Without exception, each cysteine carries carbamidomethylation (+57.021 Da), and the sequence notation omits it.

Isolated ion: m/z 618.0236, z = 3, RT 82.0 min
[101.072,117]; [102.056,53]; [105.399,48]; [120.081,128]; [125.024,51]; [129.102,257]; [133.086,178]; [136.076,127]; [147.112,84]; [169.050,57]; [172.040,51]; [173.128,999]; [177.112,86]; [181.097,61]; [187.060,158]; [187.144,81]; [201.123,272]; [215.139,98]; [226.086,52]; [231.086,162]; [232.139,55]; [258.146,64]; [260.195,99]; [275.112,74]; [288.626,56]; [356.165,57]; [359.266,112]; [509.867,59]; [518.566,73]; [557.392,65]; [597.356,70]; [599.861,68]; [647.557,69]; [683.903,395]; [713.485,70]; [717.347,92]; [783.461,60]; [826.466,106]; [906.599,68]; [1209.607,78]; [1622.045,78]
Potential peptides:
1) TVGVEPAADGK(gg)GVVVVIK [0.99]
Precursor mass error: +1.3 ppm
Explained intensity: 53%
Cleavages seen: 9 of 17
From protein: Large ribosomal subunit protein eL28 (RPL28, P46779)
Neutral mass: 1851.049 Da
Peak identities:
* 102.056 = Imm-E
* 129.102 = y1-H2O
* 147.112 = y1
* 173.128 = a2
* 201.123 = b2
* 258.146 = b3
* 260.195 = y2
* 359.266 = y3
* 557.392 = y5
* 599.861 = y11²⁺
* 683.903 = y13²⁺
* 713.485 = y7
* 826.466 = y16²⁺

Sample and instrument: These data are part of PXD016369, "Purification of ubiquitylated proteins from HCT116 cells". Biological source: Homo sapiens. Recorded for this sample: strain: HCT116; material: cells; health: colon carcinoma; treatment: untreated; dose: 0 M; time: 0 min; extract: di-Gly peptide enrichment of TUBE-captured ubiquitylated proteins. Enzymatic digestion was performed using trypsin. The mass spectrometer used for acquisition was Q Exactive.